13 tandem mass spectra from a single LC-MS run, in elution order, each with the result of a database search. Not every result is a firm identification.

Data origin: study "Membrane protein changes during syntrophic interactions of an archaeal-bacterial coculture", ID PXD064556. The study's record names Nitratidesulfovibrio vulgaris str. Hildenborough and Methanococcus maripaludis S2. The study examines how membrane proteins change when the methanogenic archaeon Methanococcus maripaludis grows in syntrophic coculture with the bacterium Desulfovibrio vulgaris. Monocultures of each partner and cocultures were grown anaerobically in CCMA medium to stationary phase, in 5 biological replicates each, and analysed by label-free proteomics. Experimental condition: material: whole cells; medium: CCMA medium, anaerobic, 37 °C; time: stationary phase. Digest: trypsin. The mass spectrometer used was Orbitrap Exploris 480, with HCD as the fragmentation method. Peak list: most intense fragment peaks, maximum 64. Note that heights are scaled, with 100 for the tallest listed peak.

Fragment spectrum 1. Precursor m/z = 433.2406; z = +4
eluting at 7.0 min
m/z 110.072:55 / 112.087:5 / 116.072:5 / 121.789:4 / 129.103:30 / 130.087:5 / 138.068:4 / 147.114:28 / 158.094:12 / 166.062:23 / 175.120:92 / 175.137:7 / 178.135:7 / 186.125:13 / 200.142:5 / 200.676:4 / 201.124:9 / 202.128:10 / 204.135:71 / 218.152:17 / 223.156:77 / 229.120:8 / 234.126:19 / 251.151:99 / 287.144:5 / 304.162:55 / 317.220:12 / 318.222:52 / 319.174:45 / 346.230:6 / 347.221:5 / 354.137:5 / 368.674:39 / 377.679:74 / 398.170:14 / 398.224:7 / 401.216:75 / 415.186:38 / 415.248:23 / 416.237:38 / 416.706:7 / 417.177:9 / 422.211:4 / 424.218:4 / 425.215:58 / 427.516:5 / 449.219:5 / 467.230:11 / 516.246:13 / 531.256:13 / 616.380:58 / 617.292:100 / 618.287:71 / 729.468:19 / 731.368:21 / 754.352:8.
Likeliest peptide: no peptide assigned

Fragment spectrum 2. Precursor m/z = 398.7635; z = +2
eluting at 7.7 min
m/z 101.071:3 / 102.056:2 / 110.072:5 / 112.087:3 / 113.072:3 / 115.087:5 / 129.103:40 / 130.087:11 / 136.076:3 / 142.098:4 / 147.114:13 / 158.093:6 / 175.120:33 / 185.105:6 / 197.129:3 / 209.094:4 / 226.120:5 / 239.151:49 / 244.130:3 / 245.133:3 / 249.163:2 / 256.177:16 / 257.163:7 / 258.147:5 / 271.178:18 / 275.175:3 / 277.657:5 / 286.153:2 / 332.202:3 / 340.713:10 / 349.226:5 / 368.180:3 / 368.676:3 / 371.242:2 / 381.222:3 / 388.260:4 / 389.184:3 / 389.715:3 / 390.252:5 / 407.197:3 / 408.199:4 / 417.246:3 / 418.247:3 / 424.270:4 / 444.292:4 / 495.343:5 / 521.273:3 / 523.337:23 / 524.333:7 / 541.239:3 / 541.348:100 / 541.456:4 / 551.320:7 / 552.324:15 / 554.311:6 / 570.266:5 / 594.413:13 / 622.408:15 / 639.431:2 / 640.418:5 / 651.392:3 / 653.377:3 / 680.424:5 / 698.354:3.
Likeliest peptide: VRPAVVR (90%)
Monoisotopic mass: 795.5079 Da | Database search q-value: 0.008 | Taxon: Nitratidesulfovibrio vulgaris
Labelled peaks:
541.35	y(5)
239.15	b(2)-NH3
175.12	y(1)
523.34	b(5)
271.18	y(5)^2
256.18	b(2)
622.41	b(6)
594.41	a(6)
340.71	y(6)-NH3^2
257.16	y(2)-NH3
158.09	y(1)-NH3
390.25	parent-NH3^2
495.34	a(5)
349.23	y(6)^2
680.42	y(6)-NH3
424.27	b(4)
444.29	y(4)
112.09	immonium R-NH3

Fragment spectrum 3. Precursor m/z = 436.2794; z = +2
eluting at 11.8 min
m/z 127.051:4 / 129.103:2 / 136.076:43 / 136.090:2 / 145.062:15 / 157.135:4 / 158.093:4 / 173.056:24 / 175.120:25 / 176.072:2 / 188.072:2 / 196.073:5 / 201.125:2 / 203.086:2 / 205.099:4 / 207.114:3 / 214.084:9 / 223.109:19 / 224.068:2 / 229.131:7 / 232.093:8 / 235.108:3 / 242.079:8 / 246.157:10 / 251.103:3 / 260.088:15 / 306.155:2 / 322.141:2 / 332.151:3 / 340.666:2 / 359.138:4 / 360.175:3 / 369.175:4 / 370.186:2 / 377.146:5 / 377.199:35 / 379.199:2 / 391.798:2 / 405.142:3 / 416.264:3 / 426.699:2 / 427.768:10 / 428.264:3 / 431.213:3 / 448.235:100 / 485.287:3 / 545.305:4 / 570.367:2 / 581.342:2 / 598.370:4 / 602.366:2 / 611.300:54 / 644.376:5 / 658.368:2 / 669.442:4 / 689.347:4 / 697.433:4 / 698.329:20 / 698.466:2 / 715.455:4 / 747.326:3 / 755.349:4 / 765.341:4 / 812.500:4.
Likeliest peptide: RLTNLVR (75%)
Labelled peaks:
175.12	y(1)
427.77	parent-NH3^2
158.09	y(1)-NH3
669.44	a(6)
598.37	b(5)
697.43	b(6)
715.46	y(6)
485.29	b(4)
602.37	y(5)
581.34	b(5)-NH3
Probable second peptide in the scan: DGSYAMAR, 2+, precursor 435.69. Ions: b(2) 173.06, y(2) 246.16, b(3) 260.09, y(3) 377.20, y(4) 448.24, y(5) 611.30, y(6) 698.33

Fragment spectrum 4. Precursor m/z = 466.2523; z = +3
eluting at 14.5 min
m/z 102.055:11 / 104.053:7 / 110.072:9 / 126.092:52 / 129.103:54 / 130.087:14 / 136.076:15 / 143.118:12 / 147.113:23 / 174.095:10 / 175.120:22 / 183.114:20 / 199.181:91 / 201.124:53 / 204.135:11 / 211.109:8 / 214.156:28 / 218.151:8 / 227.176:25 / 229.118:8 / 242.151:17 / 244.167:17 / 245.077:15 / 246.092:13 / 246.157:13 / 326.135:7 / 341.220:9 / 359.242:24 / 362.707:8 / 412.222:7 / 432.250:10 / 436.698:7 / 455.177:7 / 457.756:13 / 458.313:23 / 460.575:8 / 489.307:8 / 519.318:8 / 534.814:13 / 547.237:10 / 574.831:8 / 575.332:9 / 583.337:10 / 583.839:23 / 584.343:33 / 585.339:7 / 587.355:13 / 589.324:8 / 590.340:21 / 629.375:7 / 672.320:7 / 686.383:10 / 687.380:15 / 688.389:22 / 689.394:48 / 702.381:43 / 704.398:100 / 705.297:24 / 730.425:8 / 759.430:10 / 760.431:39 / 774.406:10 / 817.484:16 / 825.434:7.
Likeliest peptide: KDSKLSVDDVYK (45%)
Labelled peaks:
129.10	y(1)-H2O
147.11	y(1)
136.08	immonium Y
130.09	y(1)-NH3
460.58	parent-NH3^3

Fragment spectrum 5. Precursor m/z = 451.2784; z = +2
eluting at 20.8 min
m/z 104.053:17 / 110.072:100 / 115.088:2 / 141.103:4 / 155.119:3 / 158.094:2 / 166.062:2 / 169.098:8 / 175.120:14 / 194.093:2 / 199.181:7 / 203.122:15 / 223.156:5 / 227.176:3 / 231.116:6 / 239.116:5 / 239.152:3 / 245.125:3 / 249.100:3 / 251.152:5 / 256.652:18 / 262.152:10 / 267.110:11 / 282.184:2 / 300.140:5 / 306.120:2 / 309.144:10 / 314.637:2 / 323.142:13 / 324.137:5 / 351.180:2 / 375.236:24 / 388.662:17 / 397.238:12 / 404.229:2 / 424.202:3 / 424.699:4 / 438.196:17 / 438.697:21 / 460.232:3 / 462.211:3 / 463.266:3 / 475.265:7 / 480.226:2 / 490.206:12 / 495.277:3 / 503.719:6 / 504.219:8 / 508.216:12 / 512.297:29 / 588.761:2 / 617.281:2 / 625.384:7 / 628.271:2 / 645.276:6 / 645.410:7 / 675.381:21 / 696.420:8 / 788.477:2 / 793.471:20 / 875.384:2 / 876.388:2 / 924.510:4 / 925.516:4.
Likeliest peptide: ILSLAATGR (85%)
Monoisotopic mass: 900.5393 Da | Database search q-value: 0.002 | Taxon: Nitratidesulfovibrio vulgaris
Labelled peaks:
675.38	y(7)
175.12	y(1)
475.27	y(5)
199.18	a(2)
227.18	b(2)
158.09	y(1)-NH3
404.23	y(4)
Probable second peptide in the scan: HEGPSHMVMPAIHLSR, 4+, precursor 450.48. Ions: y(2) 262.15, b(2) 267.11, y(3) 375.24, b(5) 508.22, y(4) 512.30, y(5) 625.38, b(6) 645.28, y(6) 696.42, y(7) 793.47, b(8) 875.38, y(8) 924.51

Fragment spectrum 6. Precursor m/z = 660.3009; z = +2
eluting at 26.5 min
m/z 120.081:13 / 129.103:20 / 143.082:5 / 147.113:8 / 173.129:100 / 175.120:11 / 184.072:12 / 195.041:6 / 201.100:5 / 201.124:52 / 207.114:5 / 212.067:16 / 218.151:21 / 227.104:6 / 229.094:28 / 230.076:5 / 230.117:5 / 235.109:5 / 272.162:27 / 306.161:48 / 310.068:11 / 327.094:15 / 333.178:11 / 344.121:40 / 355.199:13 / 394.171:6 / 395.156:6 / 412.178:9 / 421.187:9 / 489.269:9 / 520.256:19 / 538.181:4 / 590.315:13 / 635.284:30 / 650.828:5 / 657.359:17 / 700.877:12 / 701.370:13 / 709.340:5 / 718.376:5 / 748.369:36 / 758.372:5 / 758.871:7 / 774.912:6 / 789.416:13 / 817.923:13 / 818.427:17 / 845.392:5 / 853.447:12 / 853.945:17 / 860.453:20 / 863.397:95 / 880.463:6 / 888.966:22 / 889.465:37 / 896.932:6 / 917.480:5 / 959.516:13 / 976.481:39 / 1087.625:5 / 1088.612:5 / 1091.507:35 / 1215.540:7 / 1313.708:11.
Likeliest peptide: NNDIDLDVDMR (99%)
Monoisotopic mass: 1318.5823 Da | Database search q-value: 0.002 | Taxon: Methanococcus maripaludis
Labelled peaks:
863.40	y(7)
306.16	y(2)
344.12	b(3)
976.48	y(8)
748.37	y(6)
1091.51	y(9)
635.28	y(5)
229.09	b(2)
520.26	y(4)
212.07	b(2)-NH3
327.09	b(3)-NH3
175.12	y(1)
421.19	y(3)
845.39	y(7)-H2O
201.10	a(2)
Probable second peptide in the scan: SLAASFSPEKVAAQTGVDAK, 3+, precursor 659.68. Ions: y(1) 147.11, b(2) 201.12, y(2) 218.15, b(3) 272.16, y(3) 333.18, y(5) 489.27, y(6) 590.32, y(7) 718.38, y(8) 789.42, y(9) 860.45, y(10) 959.52, y(13) 1313.71

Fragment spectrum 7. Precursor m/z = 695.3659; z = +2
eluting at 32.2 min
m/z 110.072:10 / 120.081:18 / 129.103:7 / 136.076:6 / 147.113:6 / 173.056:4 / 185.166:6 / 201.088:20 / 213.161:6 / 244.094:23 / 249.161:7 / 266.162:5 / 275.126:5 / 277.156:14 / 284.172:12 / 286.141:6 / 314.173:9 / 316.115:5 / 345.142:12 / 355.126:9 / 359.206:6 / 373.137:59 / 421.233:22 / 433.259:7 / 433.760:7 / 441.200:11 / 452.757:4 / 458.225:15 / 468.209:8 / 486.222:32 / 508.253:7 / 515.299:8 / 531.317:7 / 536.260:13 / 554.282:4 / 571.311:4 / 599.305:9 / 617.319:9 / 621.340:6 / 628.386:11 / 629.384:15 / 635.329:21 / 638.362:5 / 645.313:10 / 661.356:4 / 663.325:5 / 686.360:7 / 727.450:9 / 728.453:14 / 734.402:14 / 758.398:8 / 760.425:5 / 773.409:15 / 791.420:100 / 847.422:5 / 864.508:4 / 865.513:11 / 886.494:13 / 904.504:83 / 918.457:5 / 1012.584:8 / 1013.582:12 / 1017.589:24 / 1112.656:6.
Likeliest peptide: TNELIIHQFM[+15.9949]K (35%)
Labelled peaks:
120.08	immonium F
458.23	b(4)
345.14	b(3)
441.20	b(4)-NH3
110.07	immonium H
686.36	parent-H2O^2
129.10	y(1)-H2O
147.11	y(1)
554.28	b(5)-NH3
571.31	b(5)

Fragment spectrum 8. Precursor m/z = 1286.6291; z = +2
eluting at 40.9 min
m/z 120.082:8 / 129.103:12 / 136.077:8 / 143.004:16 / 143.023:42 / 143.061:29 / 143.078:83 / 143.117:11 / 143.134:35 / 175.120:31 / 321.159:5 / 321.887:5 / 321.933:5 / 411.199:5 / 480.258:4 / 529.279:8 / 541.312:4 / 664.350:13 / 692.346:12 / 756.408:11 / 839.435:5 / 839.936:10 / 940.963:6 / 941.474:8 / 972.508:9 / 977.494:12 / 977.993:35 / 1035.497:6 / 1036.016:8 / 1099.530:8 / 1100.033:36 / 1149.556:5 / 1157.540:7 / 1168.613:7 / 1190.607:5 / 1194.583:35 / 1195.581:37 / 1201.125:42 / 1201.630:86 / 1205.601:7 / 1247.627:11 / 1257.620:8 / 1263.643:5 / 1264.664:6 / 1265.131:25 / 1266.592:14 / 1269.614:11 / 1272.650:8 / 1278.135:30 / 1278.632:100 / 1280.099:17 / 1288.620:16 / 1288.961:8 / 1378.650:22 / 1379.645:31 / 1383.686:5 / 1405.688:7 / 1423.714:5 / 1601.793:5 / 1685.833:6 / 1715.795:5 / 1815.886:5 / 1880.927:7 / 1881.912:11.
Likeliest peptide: no confident match

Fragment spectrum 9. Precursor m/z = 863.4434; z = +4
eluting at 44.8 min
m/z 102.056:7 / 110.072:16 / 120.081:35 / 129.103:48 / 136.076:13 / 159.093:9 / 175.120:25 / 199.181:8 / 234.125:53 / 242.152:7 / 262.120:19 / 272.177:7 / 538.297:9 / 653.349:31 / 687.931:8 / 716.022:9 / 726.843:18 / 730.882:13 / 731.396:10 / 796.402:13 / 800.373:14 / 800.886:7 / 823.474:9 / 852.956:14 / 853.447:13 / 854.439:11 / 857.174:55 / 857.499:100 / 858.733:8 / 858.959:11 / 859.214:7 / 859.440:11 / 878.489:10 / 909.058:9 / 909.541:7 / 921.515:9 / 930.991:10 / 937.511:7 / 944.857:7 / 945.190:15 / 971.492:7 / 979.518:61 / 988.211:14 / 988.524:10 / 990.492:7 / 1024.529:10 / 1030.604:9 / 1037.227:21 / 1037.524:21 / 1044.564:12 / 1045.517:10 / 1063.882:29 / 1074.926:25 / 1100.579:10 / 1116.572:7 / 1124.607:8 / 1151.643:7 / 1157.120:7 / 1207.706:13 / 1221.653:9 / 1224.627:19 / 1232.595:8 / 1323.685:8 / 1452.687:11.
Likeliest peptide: no confident match

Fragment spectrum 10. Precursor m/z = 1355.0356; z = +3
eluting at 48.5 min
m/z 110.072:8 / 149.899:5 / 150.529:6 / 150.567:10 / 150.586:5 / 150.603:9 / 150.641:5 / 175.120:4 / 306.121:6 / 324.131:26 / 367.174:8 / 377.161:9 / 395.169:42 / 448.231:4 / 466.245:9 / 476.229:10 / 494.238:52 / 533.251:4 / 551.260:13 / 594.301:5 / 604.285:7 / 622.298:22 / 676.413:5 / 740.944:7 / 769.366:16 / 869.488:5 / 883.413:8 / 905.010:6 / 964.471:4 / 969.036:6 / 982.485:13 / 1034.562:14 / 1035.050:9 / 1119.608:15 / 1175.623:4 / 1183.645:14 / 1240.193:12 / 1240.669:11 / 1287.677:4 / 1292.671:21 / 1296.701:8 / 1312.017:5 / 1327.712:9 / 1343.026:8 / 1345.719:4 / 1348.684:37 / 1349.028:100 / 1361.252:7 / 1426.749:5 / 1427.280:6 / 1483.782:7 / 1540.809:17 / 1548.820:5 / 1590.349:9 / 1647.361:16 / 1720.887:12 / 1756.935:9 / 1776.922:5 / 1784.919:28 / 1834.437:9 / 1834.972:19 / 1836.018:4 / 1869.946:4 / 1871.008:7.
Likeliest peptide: unknown
A peptide near this m/z would explain some peaks: EGHAVGAFNVNNMEIIQGIMQAGAEERAPLILQVSAGAR, 3+, precursor 1354.70. Ions: y(1) 175.12, b(3) 324.13, b(4) 395.17, b(5) 494.24, b(6) 551.26, b(7) 622.30, b(8) 769.37

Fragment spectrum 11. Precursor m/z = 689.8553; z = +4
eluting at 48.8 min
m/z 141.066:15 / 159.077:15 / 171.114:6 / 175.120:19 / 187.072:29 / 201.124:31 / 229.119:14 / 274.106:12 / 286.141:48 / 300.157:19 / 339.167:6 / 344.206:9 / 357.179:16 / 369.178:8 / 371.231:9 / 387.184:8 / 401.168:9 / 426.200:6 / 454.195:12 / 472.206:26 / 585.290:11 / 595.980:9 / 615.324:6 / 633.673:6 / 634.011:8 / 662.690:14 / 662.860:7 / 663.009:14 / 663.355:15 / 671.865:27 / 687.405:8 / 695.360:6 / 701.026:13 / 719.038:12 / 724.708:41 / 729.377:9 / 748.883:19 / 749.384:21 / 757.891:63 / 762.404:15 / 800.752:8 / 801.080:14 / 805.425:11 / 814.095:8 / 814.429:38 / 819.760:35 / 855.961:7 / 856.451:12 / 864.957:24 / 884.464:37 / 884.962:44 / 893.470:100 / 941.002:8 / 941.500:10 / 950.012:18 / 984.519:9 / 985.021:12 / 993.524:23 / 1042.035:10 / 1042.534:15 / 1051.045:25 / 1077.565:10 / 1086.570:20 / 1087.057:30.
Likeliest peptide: unidentified

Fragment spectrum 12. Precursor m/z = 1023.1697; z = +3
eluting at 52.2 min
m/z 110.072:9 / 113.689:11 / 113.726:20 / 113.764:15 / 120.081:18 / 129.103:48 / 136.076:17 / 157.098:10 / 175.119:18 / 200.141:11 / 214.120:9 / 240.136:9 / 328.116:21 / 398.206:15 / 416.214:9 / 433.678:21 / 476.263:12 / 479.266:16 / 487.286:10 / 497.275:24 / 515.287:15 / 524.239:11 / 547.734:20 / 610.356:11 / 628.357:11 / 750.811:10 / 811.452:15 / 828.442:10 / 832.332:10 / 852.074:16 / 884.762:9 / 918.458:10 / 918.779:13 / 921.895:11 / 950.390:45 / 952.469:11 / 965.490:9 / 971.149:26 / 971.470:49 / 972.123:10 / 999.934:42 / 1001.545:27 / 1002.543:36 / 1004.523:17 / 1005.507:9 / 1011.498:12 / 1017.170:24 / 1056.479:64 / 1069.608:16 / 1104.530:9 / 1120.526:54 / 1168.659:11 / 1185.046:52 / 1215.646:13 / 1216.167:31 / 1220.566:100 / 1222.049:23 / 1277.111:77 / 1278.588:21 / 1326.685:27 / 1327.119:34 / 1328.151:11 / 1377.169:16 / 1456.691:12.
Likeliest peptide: unknown

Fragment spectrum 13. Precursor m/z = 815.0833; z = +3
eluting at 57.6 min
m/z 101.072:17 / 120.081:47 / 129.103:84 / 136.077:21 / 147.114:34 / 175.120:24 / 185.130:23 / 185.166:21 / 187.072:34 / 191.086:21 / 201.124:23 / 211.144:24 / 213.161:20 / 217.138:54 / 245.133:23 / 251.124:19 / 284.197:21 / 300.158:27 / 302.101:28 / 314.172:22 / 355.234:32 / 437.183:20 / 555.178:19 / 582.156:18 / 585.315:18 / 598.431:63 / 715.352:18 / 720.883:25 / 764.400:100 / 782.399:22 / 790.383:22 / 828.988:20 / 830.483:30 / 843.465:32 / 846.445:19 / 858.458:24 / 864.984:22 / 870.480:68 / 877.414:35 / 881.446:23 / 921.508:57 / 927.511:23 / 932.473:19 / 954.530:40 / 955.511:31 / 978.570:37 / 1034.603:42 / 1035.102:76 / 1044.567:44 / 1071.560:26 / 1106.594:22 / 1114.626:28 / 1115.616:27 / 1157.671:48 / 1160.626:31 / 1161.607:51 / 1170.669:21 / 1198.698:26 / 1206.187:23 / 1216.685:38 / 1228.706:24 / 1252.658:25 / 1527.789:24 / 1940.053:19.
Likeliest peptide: DGESSDILVSGMGQLHIELSVEK (85%)
Monoisotopic mass: 2442.1948 Da | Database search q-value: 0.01 | Taxon: Nitratidesulfovibrio vulgaris
Labelled peaks:
764.40	y(14)^2
129.10	y(1)-H2O
870.48	y(16)^2
954.53	y(8)
147.11	y(1)
302.10	b(3)
1071.56	y(20)^2
720.88	y(13)^2
1527.79	y(14)
101.07	immonium Q